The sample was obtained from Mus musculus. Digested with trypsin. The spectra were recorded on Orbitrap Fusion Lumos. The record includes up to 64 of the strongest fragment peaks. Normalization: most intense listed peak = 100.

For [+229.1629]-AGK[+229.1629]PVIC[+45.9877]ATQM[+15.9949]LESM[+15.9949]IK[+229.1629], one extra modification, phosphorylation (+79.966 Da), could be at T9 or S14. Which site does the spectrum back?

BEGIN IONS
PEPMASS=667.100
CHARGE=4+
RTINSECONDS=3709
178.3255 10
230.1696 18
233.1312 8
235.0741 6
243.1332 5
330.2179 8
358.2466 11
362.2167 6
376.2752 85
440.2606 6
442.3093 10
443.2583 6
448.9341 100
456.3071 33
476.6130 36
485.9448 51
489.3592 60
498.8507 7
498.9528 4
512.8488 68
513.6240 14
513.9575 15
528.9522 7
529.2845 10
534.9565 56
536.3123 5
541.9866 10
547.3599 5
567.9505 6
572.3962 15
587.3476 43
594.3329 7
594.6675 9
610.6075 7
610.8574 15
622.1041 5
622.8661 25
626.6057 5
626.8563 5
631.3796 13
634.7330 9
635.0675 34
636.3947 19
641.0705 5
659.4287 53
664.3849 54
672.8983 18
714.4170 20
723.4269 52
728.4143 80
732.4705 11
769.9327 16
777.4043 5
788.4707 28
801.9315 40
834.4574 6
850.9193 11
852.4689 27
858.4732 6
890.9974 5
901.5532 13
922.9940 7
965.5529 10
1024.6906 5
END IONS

The modification sits at T9, so the peptide is [+229.1629]-AGK[+229.1629]PVIC[+45.9877]AT[+79.9663]QM[+15.9949]LESM[+15.9949]IK[+229.1629]. ion(s): y_4+ at 723.4269, b_11++ at 850.9193 and y_5+ at 852.4689 | fits: T9 | does not fit: S14.

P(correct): 99%
Fragment assignments: 230.1696 is tag ion, 235.0741 is int. SM[+15.9949], 243.1332 is int. LE, 330.2179 is y_4-CH4SO++, 358.2466 is b_3++, 362.2167 is y_4++, 376.2752 is y_1+, 456.3071 is b_5++, 489.3592 is y_2+, 512.8488 is b_6++, 572.3962 is y_3-CH4SO+, 587.3476 is b_7++, 622.8661 is b_8++, 636.3947 is y_3+, 659.4287 is y_4-CH4SO+, 664.3849 is b_9-H3PO4++, 723.4269 is y_4+, 728.4143 is b_10-H3PO4++, 777.4043 is b_10++, 788.4707 is y_5-CH4SO+, 801.9315 is b_11-H3PO4++, 834.4574 is y_5-H2O+, 850.9193 is b_11++, 852.4689 is y_5+, 858.4732 is b_12-H3PO4++, 901.5532 is y_6-CH4SO+, 922.9940 is b_13-H3PO4++, 965.5529 is y_6+, 1024.6906 is b_6+